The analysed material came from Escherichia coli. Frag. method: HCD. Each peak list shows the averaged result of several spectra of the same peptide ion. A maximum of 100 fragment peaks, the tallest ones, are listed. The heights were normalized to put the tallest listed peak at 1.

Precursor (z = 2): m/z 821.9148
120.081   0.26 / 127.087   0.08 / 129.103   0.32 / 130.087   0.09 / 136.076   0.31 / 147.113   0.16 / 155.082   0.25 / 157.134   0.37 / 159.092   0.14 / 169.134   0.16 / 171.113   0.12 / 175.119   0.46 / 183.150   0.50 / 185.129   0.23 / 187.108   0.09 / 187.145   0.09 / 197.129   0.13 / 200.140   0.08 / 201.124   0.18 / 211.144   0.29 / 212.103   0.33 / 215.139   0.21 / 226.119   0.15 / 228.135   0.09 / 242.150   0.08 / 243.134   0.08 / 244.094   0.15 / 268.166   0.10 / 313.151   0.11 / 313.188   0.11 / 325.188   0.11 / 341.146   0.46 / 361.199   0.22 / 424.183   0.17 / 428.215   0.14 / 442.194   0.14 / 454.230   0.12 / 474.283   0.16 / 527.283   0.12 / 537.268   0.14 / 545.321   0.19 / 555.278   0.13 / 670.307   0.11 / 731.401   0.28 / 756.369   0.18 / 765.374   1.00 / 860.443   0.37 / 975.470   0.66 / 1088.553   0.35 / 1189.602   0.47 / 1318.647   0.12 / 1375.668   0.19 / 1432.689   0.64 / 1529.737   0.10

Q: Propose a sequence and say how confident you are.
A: LPGGETIDEWALWR, 99%

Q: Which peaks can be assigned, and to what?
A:
127.09  internal PG-CO
155.08  internal PG
157.13  internal AL-CO
159.09  imm(W)
175.12  y1
183.15  a2
185.13  internal AL
187.15  internal TI-CO
197.13  internal TI-H2O
211.14  b2
212.10  internal PGG
215.14  internal TI
244.09  internal GGE
268.17  b3
325.19  b4
341.15  internal PGGE
361.20  y2
442.19  internal PGGET
454.23  b5
474.28  y3
527.28  a6
537.27  b6-H2O
545.32  y4
555.28  b6
731.40  y5
756.37  y13-H2O^2
765.37  y13^2
860.44  y6
975.47  y7
1088.55  y8
1189.60  y9
1318.65  y10
1375.67  y11
1432.69  y12
1529.74  y13

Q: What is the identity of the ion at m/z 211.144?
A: Peak at m/z 211.144, assigned b2: the first 2 residues (LP), charge 1+.